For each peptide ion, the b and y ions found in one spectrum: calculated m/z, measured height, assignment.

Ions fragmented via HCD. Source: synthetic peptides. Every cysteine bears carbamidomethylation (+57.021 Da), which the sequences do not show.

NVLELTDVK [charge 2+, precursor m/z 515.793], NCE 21
1. 147.11 2 (y1)
2. 214.12 52 (b2)
3. 246.18 5 (y2)
4. 327.20 11 (b3)
5. 361.21 2 (y3)
6. 409.24 4 (y7++)
7. 456.25 4 (b4)
8. 458.77 3 (y8++)
9. 462.26 4 (y4)
10. 569.33 1 (b5)
11. 575.34 9 (y5)
12. 704.38 24 (y6)
13. 785.40 1 (b7)
14. 817.47 100 (y7)

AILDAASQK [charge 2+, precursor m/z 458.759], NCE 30
1. 147.11 23 (y1)
2. 185.13 42 (b2)
3. 275.17 6 (y2)
4. 362.20 16 (y3)
5. 366.70 3 (y7++)
6. 413.24 5 (b4)
7. 433.24 14 (y4)
8. 504.28 30 (y5)
9. 619.30 51 (y6)
10. 732.39 100 (y7)

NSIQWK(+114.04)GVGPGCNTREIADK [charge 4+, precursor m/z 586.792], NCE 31
1. 147.11 15 (y1)
2. 202.08 18 (b2)
3. 262.14 10 (y2)
4. 315.17 14 (b3)
5. 316.17 2 (y8+++)
6. 333.18 6 (y3)
7. 420.87 13 (y11+++)
8. 436.22 2 (b6++)
9. 439.88 8 (y12+++)
10. 443.22 6 (b4)
11. 446.26 2 (y4)
12. 473.75 2 (y8++)
13. 542.78 4 (b9++)
14. 553.77 5 (y9++)
15. 572.62 9 (y15+++)
16. 582.28 15 (y10++)
17. 629.30 9 (b5)
18. 630.80 53 (y11++)
19. 633.64 5 (b16+++)
20. 634.65 21 (y16+++)
21. 659.31 100 (y12++)
22. 671.33 18 (b17+++)
23. 677.33 6 (y17+++)
24. 708.85 16 (y13++)
25. 715.03 8 (y18+++)
26. 737.36 79 (y14++)
27. 858.43 11 (y15++)
28. 928.46 5 (b7)
29. 946.50 3 (y8)
30. 951.47 12 (y16++)
31. 1015.50 3 (y17++)

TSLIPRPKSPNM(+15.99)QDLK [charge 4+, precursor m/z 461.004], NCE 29
1. 147.11 18 (y1)
2. 189.09 16 (b2)
3. 260.20 49 (y2)
4. 302.17 3 (b3)
5. 375.22 2 (y3)
6. 431.21 8 (y7++)
7. 474.73 2 (y8++)
8. 476.25 17 (y12+++)
9. 503.28 2 (y4)
10. 513.95 17 (y13+++)
11. 551.64 23 (y14+++)
12. 580.65 35 (y15+++)
13. 650.32 3 (y5)
14. 713.88 100 (y12++)
15. 764.36 1 (y6)
16. 770.42 15 (y13++)
17. 791.41 1 (b14++)
18. 861.41 2 (y7)

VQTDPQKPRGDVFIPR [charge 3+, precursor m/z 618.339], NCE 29
1. 228.13 23 (b2)
2. 329.18 2 (b3)
3. 444.21 2 (b4)
4. 528.80 6 (y9++)
5. 592.85 3 (y10++)
6. 631.39 4 (y5)
7. 656.88 2 (y11++)
8. 705.40 100 (y12++)
9. 762.92 13 (y13++)
10. 797.42 2 (b7)
11. 813.44 88 (y14++)
12. 877.47 8 (y15++)

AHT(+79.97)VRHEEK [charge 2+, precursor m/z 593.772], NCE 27
1. 147.11 13 (y1)
2. 209.10 100 (b2)
3. 276.16 27 (y2)
4. 390.12 18 (b3)
5. 489.19 10 (b4)
6. 520.72 44 (b8++)
7. 542.26 11 (y4)
8. 558.25 16 (y8++)
9. 645.29 12 (b5)
10. 698.36 27 (y5)
11. 782.35 8 (b6)
12. 797.43 51 (y6)
13. 911.39 24 (b7)
14. 978.44 33 (y7)
15. 1040.43 7 (b8)

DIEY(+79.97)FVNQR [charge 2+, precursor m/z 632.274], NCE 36
1. 175.12 37 (y1)
2. 229.12 48 (b2)
3. 303.18 24 (y2)
4. 358.16 18 (b3)
5. 417.22 100 (y3)
6. 516.29 54 (y4)
7. 601.19 15 (b4)
8. 663.36 86 (y5)
9. 748.26 2 (b5)
10. 906.39 69 (y6)
11. 1035.43 54 (y7)

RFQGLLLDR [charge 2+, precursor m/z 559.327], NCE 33
1. 175.12 100 (y1)
2. 290.15 4 (y2)
3. 516.31 5 (y4)
4. 602.34 11 (b5)
5. 686.42 9 (y6)
6. 715.42 25 (b6)
7. 814.48 10 (y7)
8. 828.51 14 (b7)
9. 943.54 81 (b8)
10. 961.55 24 (y8)